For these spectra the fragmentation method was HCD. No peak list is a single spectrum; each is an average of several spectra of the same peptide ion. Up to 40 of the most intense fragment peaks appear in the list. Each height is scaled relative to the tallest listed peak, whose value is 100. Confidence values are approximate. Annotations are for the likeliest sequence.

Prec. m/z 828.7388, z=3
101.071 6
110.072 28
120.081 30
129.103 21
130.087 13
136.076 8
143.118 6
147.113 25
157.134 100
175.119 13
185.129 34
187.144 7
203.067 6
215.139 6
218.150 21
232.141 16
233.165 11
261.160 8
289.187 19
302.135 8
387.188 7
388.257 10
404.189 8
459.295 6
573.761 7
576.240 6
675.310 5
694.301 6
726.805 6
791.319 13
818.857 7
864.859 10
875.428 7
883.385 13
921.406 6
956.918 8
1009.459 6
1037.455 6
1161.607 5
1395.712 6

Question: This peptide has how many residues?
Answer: Residue count: 23.

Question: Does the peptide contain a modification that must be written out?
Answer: Yes. Modification list: a sodium ion in place of a proton on D7.

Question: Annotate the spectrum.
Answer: 147.113 is y1 | 218.150 is y2 | 289.187 is y3 | 388.257 is y4 | 459.295 is y5 | 185.129 is b2 | 387.188 is b4 | 694.301 is b7 | 1037.455 is b10 | 818.857 is b15++ | 883.385 is b16++ | 956.918 is b17++ | 129.103 is y1-H2O | 130.087 is y1-NH3 | 157.134 is a2 | 1009.459 is a10 | 203.067 is SD internal | 233.165 is FL-CO internal | 261.160 is FL internal | 302.135 is SDV internal | 101.071 is Imm-Q | 110.072 is Imm-H | 120.081 is Imm-F

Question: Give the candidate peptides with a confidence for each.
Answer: AISDVADQQSHLSFDEFLAVAAK and a sodium ion in place of a proton (+21.982 Da), position not fixed by the fragments - secure, 99%

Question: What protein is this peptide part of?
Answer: 5'-methylthioadenosine/S-adenosylhomocysteine nucleosidase (mtnN, P0AF12), residues 194 to 216.